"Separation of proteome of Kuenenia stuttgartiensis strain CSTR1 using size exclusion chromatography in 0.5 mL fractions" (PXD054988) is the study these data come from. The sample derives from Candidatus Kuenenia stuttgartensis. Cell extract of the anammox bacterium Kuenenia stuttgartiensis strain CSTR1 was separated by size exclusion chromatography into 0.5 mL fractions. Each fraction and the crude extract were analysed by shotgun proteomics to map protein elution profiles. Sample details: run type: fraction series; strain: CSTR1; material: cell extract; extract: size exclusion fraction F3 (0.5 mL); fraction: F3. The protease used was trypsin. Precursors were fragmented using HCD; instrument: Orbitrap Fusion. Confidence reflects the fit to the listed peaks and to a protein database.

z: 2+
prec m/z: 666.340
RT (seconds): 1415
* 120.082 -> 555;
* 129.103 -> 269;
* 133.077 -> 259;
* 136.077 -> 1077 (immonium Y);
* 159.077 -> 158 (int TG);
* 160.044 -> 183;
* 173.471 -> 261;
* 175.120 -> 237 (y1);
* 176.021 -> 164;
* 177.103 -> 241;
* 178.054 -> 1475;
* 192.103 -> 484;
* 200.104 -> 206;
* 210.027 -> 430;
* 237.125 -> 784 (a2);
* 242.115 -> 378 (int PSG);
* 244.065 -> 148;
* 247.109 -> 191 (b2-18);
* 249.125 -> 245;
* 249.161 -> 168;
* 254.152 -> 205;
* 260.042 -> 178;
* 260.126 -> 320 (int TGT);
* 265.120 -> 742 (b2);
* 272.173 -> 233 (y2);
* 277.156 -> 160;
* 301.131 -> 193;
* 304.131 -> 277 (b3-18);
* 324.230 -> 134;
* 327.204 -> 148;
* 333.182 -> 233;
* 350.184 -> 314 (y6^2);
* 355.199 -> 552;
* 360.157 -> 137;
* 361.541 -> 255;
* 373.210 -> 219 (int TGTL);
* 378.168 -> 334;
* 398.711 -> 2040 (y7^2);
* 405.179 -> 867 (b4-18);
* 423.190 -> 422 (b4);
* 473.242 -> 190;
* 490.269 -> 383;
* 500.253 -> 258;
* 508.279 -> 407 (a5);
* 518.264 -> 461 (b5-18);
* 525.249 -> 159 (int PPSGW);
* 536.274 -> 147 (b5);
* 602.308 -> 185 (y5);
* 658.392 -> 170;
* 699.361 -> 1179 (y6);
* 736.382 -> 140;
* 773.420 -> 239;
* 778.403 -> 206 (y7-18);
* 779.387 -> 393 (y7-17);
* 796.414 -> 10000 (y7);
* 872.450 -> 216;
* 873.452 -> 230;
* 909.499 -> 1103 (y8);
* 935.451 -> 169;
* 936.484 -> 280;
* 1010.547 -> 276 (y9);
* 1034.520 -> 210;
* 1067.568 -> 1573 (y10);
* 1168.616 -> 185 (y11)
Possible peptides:
#1 YTGTLPPSGWPR, probability 99%
Molecular formula: C62H90N16O17
Bonds covered: 9 of 11
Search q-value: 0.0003
From protein: Lipocalin-like domain-containing protein (KsCSTR_01900, Q1PUW4)
Position in protein: 173-184
Taxon: Kuenenia stuttgartiensis